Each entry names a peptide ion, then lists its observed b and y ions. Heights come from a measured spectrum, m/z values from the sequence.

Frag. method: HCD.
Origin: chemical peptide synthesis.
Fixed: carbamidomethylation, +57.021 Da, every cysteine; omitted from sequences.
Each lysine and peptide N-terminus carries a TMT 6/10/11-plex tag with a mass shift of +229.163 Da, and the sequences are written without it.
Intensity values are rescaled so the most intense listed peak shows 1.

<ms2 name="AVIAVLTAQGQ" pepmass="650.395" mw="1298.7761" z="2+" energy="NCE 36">
<x>147.076 204.098 301.207 332.156 400.276 403.194 513.360 584.397 683.465 796.549 897.597 968.634 1096.693</x>
<rel>0.220 0.210 0.070 0.060 0.200 0.030 0.250 0.860 1.000 0.350 0.130 0.020 0.020</rel>
<assignment>"y1" "y2" "b1" "y3" "b2" "y4" "b3" "b4" "b5" "b6" "b7" "b8" "b9"</assignment>
</ms2>

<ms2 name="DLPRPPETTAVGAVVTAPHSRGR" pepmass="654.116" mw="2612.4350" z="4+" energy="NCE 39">
<x>175.119 232.140 237.133 345.197 355.196 356.221 388.242 390.715 441.239 458.281 475.274 490.773 517.795 540.307 555.334 568.319 604.336 612.332 618.843 635.010 653.871 654.361 689.389 703.896 709.385 711.435 732.406 739.913 757.089 767.925 780.422 790.437 813.782 817.459 854.958 866.993 881.470 903.484 952.011 980.538 1150.644</x>
<rel>0.060 0.020 0.020 0.130 0.080 0.050 0.010 0.040 0.020 0.070 0.010 0.030 0.050 0.020 0.010 0.040 0.090 0.020 0.140 0.010 0.280 1.000 0.030 0.060 0.080 0.020 0.240 0.020 0.060 0.330 0.020 0.040 0.020 0.110 0.020 0.020 0.040 0.050 0.030 0.030 0.010</rel>
<assignment>"y1" "y2" "y6+++" "b1" "y6++" "b4++" "y3" "y7++" "y8++" "b2" "y4" "y9++" "b7++" "y10++" "b3" "b8++" "y12++" "y5" "b9++" "y19+++" "y13++" "b10++" "y14++" "b11++" "y6" "b4" "b12++" "y15++" "y22+++" "b13++" "y7" "y16++" "b22+++" "b14++" "y17++" "b15++" "y8" "y18++" "y19++" "y9" "y11"</assignment>
</ms2>

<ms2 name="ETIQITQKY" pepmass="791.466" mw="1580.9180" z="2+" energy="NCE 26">
<x>359.213 460.260 539.339 573.345 667.398 700.929 768.445 814.487 881.529 915.535 1009.588 1043.593 1122.672 1223.720</x>
<rel>0.380 0.270 0.220 0.410 0.190 1.000 0.610 0.390 0.290 0.120 0.350 0.100 0.150 0.260</rel>
<assignment>"b1" "b2" "y2" "b3" "y3" "b8++" "y4" "b5" "y5" "b6" "y6" "b7" "y7" "y8"</assignment>
</ms2>

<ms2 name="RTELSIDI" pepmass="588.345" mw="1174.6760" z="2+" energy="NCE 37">
<x>132.102 247.129 365.226 386.271 408.742 465.285 487.319 522.798 616.362 729.446 816.478 929.562 1044.589</x>
<rel>0.060 0.150 0.050 0.020 0.340 0.110 0.040 1.000 0.040 0.030 0.140 0.030 0.060</rel>
<assignment>"y1" "y2" "b4++" "b1" "b5++" "b6++" "b2" "b7++" "b3" "b4" "b5" "b6" "b7"</assignment>
</ms2>

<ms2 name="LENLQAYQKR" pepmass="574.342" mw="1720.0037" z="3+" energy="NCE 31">
<x>175.119 343.254 412.253 447.772 472.297 511.801 586.340 625.364 660.435 689.886 699.424 773.953 823.499 827.482 894.536 898.520 1022.594 1061.583 1189.641</x>
<rel>0.375 0.167 0.042 0.083 0.208 0.083 0.792 0.375 0.042 0.583 0.500 1.000 0.083 0.250 0.125 0.333 0.083 0.083 0.042</rel>
<assignment>"y1" "b1" "y4++" "y5++" "b2" "y6++" "b3" "y8++" "y3" "y9++" "b4" "b9++" "y4" "b5" "y5" "b6" "y6" "b7" "b8"</assignment>
</ms2>

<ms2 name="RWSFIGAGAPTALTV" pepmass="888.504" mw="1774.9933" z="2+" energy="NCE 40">
<x>118.086 219.134 386.271 524.300 552.811 572.351 588.330 601.356 636.856 659.383 687.380 722.899 779.441 806.451 919.535 976.557 1047.594 1104.615 1175.652 1373.753 1444.790</x>
<rel>0.040 0.280 0.120 0.180 1.000 0.020 0.930 0.030 0.180 0.030 0.430 0.130 0.030 0.080 0.060 0.070 0.070 0.240 0.390 0.050 0.030</rel>
<assignment>"y1" "y2" "b1" "b7++" "b8++" "b2" "b9++" "y6" "b10++" "b3" "b11++" "b12++" "b13++" "b4" "b5" "b6" "b7" "b8" "b9" "b11" "b12"</assignment>
</ms2>

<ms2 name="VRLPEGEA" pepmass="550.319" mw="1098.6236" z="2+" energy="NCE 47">
<x>219.098 329.239 348.242 412.763 485.340 502.214 505.795 615.298 771.400 824.519 881.541</x>
<rel>0.053 0.895 0.158 0.421 0.474 1.000 0.158 0.210 0.158 0.158 0.105</rel>
<assignment>"y2" "b1" "b4++" "b5++" "b2" "y5" "b7++" "y6" "y7" "b5" "b6"</assignment>
</ms2>